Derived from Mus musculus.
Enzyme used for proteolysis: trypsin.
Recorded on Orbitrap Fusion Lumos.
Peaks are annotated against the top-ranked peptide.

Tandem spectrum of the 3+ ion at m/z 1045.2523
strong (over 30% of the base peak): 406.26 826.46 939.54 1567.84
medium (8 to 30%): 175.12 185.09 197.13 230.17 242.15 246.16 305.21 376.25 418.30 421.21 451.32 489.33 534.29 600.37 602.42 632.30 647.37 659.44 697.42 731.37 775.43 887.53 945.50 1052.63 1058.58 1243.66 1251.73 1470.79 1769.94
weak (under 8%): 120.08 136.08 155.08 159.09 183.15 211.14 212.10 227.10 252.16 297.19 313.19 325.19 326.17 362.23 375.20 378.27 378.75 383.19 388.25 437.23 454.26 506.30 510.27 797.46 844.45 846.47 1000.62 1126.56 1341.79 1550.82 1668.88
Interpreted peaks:
ion	m/z
y1 +R	175.12
y2 +A	246.16
y3 +E	375.20
y5 +QE	632.30
y6 +V	731.37
y7 +L	844.45
y8 +T	945.50
y9 +L	1058.58
y11 +GQ	1243.66
y14 +GGL	1470.79
y15 +P	1567.84
y16 +T	1668.88
y17 +T	1769.94
b1 +[TMTpro]-T	406.26
b3 +PP	600.37
b4 +P	697.42
b5 +E	826.46
b6 +L	939.54
b7 +L	1052.63
b9 +QA	1251.73
y15-NH3	1550.82
a1	378.27
int PG	155.08
int PGG	212.10
int PE	227.10
int LQ	242.15
int LQA	313.19
int PGGL	325.19
int PPPE	421.21
int PPEL	437.23
int PGGLGQ	510.27
int PPPEL	534.29
int PPPELL	647.37
tag ion	305.21
First choice: [TMTpro]-TPPPELLQALTTPGGLGQLTLVQEEAR
Confidence: 99%
Modifications: a TMTpro tag on the N-terminus; Molecular formula: C133[13C]7H234N34[15N]2O44; Monoisotopic mass: 3132.7355 Da; Share of listed intensity explained: 75%; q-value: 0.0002; Protein match: Huntingtin (Htt, P42859); Location: 365-391; Species: Mus musculus; Order not shown by the fragments: Q8-A9, G14-L16, G17-Q18, Q23-E24